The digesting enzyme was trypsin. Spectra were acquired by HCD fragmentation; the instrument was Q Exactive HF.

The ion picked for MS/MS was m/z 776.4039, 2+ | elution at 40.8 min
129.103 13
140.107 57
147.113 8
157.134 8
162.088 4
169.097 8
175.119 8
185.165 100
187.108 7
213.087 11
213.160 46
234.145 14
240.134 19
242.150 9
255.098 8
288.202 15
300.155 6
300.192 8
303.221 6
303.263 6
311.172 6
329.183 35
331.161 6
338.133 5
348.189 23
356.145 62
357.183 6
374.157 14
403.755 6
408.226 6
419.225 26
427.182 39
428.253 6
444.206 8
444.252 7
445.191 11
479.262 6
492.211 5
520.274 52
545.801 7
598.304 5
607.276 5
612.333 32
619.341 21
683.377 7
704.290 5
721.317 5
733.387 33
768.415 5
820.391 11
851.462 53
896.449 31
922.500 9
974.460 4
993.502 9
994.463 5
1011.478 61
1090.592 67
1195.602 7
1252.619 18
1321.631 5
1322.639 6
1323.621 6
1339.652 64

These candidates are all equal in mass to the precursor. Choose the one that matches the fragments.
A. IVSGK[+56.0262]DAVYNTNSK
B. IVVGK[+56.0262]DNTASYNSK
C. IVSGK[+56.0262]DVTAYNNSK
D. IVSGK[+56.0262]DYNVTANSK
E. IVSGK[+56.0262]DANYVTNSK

The peptide is IVSGK[+56.0262]DYNVTANSK (D). b and y ions with a match: 11 for A, 5 for B, 13 for C, 15 for D and 11 for E.

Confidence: 90%
Identified fragments:
129.103 → y1-H2O
147.113 → y1
169.097 → VS-H2O internal
185.165 → a2
187.108 → VS internal
213.160 → b2
234.145 → y2
242.150 → GK[+56.0262] internal
300.155 → K[+56.0262]D internal
300.192 → b3
311.172 → SGK[+56.0262]-H2O internal
329.183 → SGK[+56.0262] internal
331.161 → y3-NH3
348.189 → y3
419.225 → y4
428.253 → VSGK[+56.0262] internal
444.206 → SGK[+56.0262]D internal
492.211 → DYNV internal
520.274 → y5
598.304 → y10^2
619.341 → y6
733.387 → y7
896.449 → y8
1011.478 → y9
1195.602 → y10
1252.619 → y11
1321.631 → y12-H2O
1322.639 → y12-H2O M+1
1339.652 → y12